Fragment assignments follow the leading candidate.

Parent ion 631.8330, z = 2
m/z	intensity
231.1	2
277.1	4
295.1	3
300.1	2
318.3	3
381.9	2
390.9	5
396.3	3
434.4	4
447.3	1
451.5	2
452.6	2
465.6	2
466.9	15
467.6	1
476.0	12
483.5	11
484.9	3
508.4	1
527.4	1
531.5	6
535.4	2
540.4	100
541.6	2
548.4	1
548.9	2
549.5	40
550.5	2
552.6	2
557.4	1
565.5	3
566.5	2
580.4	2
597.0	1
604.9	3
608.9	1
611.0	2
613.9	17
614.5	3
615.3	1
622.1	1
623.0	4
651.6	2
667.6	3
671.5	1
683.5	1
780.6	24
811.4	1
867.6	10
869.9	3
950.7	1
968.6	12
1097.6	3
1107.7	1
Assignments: 295.1 is y2, 396.3 is y3, 483.5 is y4, 667.6 is b3, 780.6 is b4, 867.6 is b5, 968.6 is b6, 1097.6 is b7, 277.1 is y2-18, 623.0 is parent-18^2
Peptide: [+304.2071]-FQSISTEF
Confidence in the match: 0.99
Mods: a TMTpro tag on the N-terminus
Monoisotopic mass: 1261.6515 Da
Mass error: -0.0 ppm
Explained intensity: 23%
Backbone bonds with an ion: 5 of 7
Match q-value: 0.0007
Organism: Mus musculus
Specificity: one end was not made by the enzyme
Residues whose order the peaks leave open: F1-S3

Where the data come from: Species sampled: Mus musculus. The sample: material: retina; mixed conditions: nine mouse strains at 4, 12 and 18 months, both sexes, plus pooled carrier channel. The protein sample was treated with trypsin for digestion. Spectra from Orbitrap Eclipse, fragmentation method CID. The fragment scans are low resolution (about ±0.5 m/z).